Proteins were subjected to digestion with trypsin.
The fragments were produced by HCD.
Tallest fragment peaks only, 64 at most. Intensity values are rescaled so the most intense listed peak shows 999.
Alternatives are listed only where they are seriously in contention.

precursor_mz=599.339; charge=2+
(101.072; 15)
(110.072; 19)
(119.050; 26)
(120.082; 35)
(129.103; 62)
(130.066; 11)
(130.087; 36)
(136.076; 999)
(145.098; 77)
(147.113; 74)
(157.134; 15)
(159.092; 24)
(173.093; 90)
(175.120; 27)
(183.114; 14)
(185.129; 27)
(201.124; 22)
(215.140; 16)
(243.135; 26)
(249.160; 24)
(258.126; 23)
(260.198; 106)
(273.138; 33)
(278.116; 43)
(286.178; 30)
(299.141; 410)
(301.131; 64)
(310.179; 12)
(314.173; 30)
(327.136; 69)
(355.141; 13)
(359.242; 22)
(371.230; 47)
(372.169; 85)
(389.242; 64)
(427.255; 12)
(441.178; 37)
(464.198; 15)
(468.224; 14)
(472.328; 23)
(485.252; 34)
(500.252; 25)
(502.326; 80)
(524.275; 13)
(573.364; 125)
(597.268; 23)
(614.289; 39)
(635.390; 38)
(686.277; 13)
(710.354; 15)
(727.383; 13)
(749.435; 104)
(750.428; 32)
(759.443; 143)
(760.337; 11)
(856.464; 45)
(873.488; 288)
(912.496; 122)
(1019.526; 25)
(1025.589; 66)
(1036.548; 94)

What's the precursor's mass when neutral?
Neutral mass: 1196.663 Da; formula: (m/z − 1.00728) × 2.

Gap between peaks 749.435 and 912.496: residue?
It works out to 163.061, which fits tyrosine (Y) (residue mass 163.063).

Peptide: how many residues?
10 amino acid residues.

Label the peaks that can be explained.
y1 175.12 | y3 359.24 | y4 472.33 | y5 635.39 | y6 749.44 | y7 912.50 | y8 1025.59 | b2 173.09 | b3 286.18 | a2 145.10 | Y immonium 136.08

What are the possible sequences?
TALYNYLLAR (prob. 0.99)
Another precursor seems to contribute: YYNWALELK, charge 2, m/z 600.31; its peaks: y1 147.11 | y2 260.20 | b2 327.14 | y3 389.24 | b3 441.18 | y4 502.33 | y5 573.36 | y6 759.44 | y7 873.49 | y8 1036.55